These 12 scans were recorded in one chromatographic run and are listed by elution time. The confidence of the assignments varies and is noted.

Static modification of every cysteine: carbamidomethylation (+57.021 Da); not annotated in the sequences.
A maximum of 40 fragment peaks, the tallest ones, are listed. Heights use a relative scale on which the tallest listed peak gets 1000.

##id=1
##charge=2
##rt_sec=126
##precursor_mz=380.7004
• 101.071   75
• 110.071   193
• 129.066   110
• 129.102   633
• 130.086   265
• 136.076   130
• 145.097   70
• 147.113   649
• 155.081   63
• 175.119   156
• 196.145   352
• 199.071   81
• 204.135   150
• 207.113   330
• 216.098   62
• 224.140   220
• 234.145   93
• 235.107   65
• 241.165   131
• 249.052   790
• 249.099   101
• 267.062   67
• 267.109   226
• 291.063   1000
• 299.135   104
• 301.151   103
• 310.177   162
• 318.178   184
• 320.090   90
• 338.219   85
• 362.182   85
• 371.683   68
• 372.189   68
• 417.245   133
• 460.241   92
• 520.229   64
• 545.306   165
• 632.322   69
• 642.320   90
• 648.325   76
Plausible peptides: {"TNGAVNGK": "99%"}
Annotation: 129.10 y1-H2O, 130.09 y1-NH3, 147.11 y1, 199.07 b2-NH3, 204.14 y2, 216.10 b2, 301.15 y3-NH3, 318.18 y3, 372.19 precursor-NH3(2+), 417.25 y4, 545.31 y6, 642.32 y7-NH3

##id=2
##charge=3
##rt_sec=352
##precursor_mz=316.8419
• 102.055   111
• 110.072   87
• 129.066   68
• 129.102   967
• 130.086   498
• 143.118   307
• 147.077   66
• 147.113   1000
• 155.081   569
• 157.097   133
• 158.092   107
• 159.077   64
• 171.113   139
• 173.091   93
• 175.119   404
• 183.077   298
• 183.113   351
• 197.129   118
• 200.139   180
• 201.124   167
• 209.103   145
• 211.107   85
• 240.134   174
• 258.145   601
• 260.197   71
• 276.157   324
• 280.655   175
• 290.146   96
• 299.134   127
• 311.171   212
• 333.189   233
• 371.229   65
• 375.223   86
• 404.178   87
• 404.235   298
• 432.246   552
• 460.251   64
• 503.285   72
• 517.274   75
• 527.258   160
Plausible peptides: {"KKMEGDLK": "80%"}
Annotation: 102.06 E immonium, 129.10 b2(2+), 130.09 y1-NH3, 147.11 y1, 260.20 y2, 311.17 precursor-NH3(3+), 375.22 y3, 432.25 y4

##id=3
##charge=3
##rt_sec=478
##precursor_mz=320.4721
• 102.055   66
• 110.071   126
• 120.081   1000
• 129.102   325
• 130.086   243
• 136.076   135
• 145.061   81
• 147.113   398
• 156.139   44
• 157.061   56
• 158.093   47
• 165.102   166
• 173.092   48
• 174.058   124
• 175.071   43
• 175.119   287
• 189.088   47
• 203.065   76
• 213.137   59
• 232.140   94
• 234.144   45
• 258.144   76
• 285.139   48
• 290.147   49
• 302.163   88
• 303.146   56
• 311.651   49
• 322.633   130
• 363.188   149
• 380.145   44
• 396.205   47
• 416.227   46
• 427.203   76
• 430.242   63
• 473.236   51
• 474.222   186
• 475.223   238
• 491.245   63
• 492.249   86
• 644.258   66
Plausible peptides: {"LSDGCHDR": "99%"}
Annotation: 110.07 H immonium, 158.09 y1-NH3, 175.12 y1, 290.15 y2, 322.63 y5(2+), 380.15 y6(2+), 427.20 y3, 644.26 y5

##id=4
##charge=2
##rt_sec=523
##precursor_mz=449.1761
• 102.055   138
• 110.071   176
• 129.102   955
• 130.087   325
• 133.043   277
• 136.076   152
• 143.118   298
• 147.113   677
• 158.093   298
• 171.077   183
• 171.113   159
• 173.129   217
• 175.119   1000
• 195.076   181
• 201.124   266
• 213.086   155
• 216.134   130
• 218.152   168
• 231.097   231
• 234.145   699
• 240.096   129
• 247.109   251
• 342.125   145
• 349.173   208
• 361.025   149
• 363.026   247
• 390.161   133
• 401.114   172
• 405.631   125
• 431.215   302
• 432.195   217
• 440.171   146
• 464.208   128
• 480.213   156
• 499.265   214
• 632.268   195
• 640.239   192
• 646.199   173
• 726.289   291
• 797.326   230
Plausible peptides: {"QECMDSK": "99%"}
Annotation: 102.06 E immonium, 129.10 y1-H2O, 130.09 y1-NH3, 133.04 C(cam) immonium, 147.11 y1, 216.13 y2-H2O, 234.15 y2, 240.10 b2-H2O, 349.17 y3, 401.11 b3-NH3, 440.17 precursor-H2O(2+), 480.21 y4, 640.24 y5, 646.20 b5-H2O

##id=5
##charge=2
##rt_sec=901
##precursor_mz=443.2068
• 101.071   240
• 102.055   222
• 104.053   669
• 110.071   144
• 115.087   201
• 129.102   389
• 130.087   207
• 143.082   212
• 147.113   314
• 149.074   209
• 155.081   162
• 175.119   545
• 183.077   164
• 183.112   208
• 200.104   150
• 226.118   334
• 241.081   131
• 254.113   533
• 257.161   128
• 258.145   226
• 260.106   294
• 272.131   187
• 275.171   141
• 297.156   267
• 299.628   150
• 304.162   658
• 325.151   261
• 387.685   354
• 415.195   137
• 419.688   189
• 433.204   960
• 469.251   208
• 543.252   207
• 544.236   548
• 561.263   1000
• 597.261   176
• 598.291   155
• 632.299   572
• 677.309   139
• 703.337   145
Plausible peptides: {"(-17.03)-QAAAQEER": "99%"}
Annotation: 101.07 Q immonium, 102.06 E immonium, 115.09 int AA-CO, 143.08 int AA, 155.08 a2, 175.12 y1, 183.08 b2, 200.10 int AQ, 226.12 a3, 254.11 b3, 272.13 y4-H2O(2+), 297.16 a4, 304.16 y2, 325.15 b4, 415.20 y3-H2O, 433.20 y3, 543.25 y4-H2O, 544.24 y4-NH3, 561.26 y4, 632.30 y5, 703.34 y6

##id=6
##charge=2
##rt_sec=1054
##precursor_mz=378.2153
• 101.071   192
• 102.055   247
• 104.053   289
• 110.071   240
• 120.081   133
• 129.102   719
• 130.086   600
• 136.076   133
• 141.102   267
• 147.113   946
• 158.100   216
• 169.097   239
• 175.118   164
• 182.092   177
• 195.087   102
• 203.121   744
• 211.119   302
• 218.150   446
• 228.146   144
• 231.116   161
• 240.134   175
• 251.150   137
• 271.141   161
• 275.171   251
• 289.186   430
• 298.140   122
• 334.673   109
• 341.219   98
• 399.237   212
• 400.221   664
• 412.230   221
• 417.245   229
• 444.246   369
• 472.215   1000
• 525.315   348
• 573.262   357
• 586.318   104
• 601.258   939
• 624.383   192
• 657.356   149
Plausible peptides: {"MVLHGAK": "99%"}
Annotation: 104.05 M immonium, 110.07 H immonium, 129.10 y1-H2O, 130.09 y1-NH3, 147.11 y1, 203.12 a2, 218.15 y2, 231.12 b2, 275.17 y3, 412.23 y4, 525.32 y5, 624.38 y6

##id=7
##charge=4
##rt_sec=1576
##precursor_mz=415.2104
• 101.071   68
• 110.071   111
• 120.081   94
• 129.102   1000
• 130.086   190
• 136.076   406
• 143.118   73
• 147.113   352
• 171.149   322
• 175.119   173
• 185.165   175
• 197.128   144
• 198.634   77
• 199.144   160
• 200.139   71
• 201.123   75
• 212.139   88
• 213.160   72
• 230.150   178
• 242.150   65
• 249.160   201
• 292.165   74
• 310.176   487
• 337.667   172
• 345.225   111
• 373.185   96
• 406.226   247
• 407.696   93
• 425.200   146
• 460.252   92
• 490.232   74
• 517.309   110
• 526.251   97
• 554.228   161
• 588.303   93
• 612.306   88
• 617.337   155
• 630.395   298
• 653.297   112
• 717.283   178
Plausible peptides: {"TKPPLDHNASATDYK": "90%"}
Annotation: 110.07 H immonium, 129.10 y1-H2O, 130.09 y1-NH3, 136.08 Y immonium, 147.11 y1, 212.14 b2-H2O, 230.15 b2, 292.17 y2-H2O, 310.18 y2, 425.20 y3, 526.25 y4

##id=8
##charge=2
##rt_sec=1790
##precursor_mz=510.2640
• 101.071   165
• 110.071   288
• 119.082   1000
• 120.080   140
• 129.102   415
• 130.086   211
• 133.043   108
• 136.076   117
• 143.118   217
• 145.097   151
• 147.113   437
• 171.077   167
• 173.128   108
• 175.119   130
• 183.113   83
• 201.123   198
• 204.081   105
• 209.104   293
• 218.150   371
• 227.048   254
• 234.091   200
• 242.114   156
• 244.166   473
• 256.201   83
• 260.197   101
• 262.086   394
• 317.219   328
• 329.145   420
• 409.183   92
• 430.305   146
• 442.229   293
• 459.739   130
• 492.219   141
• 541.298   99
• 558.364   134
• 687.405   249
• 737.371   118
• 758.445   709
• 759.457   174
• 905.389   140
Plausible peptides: {"TCAEQIVAK": "99%"}
Annotation: 101.07 Q immonium, 129.10 y1-H2O, 130.09 y1-NH3, 133.04 C(cam) immonium, 147.11 y1, 201.12 y2-NH3, 218.15 y2, 234.09 a2, 262.09 b2, 317.22 y3, 329.15 int AEQ, 430.31 y4, 442.23 int AEQI, 459.74 y8(2+), 558.36 y5, 687.41 y6, 758.45 y7

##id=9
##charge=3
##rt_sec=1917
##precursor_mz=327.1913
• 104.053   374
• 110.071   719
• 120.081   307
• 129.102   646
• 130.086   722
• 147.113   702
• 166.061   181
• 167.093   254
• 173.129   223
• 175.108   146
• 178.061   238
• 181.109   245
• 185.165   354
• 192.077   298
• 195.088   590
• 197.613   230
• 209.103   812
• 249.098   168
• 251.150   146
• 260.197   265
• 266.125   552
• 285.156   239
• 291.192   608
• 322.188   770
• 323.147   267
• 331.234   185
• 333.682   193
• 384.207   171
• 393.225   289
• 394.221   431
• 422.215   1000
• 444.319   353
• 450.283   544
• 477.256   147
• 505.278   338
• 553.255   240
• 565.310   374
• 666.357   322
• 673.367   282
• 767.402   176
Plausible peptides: {"IVTTDFRK": "99%"}
Annotation: 120.08 F immonium, 129.10 y1-H2O, 130.09 y1-NH3, 147.11 y1, 185.17 a2, 333.68 y5(2+), 384.21 y6(2+), 450.28 y3, 565.31 y4, 666.36 y5, 767.40 y6

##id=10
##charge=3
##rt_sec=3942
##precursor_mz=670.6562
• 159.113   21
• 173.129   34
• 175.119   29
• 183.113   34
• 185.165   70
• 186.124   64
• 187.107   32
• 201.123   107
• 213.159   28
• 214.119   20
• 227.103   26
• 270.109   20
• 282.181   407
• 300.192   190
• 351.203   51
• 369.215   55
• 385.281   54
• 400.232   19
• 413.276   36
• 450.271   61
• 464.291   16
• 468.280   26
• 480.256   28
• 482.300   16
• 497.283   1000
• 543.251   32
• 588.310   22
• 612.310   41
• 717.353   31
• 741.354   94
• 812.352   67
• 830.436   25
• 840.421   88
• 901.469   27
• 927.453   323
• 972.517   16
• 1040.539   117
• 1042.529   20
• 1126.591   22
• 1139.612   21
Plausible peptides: {"REEGAPGDPEAALEDNLAR": "90%"}
Annotation: 175.12 y1, 543.25 b5, 588.31 y5, 717.35 y6, 812.35 b8, 830.44 y7, 901.47 y8, 972.52 y9
Probable co-eluting peptide: LSVISVEDPPQR (2+), giving 201.12 b2, 300.19 b3, 400.23 y3, 413.28 b4, 497.28 y4, 612.31 y5, 741.35 y6, 840.42 y7, 927.45 y8, 1040.54 y9, 1139.61 y10

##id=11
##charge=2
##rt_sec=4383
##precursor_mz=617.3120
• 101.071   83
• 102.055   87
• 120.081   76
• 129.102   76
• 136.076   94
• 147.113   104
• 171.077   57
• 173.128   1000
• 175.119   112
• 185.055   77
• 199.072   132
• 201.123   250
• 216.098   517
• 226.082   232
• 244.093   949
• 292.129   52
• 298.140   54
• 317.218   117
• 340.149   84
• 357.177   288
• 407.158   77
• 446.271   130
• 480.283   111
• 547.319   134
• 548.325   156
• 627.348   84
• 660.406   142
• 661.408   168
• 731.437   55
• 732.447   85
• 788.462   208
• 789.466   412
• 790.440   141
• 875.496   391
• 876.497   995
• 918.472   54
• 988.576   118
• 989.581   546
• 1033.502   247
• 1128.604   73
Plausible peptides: {"TVDQYFYGIK": "99%"}
Annotation: 101.07 Q immonium, 120.08 F immonium, 129.10 y1-H2O, 136.08 Y immonium, 147.11 y1, 173.13 a2, 201.12 b2, 298.14 b3-H2O, 317.22 y3, 407.16 int DQY, 480.28 y4, 627.35 y5, 918.47 y7, 1033.50 y8

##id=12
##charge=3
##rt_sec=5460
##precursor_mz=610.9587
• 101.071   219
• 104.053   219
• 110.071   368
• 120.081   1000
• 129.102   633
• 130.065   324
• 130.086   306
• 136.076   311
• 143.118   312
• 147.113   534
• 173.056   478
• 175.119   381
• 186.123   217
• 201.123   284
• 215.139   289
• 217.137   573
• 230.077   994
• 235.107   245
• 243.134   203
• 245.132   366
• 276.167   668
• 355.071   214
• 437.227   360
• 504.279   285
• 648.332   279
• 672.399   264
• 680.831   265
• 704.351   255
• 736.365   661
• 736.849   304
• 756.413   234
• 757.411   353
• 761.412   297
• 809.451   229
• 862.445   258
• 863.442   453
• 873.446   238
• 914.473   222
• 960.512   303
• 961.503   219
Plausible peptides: {"DGGLQNMELHGM(+15.99)IMLR": "55%", "DGGLQNMELHGMIM(+15.99)LR": "30%"}
Annotation (top candidate): 101.07 Q immonium, 104.05 M immonium, 110.07 H immonium, 173.06 b2, 175.12 y1, 230.08 b3, 437.23 y7(2+), 680.83 y11(2+), 809.45 y7-CH4SO, 873.45 y7

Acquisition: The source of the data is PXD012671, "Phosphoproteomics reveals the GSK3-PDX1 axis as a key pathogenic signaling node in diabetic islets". The study covers Homo sapiens and Mus musculus. Digest: trypsin. Acquired on Q Exactive with HCD.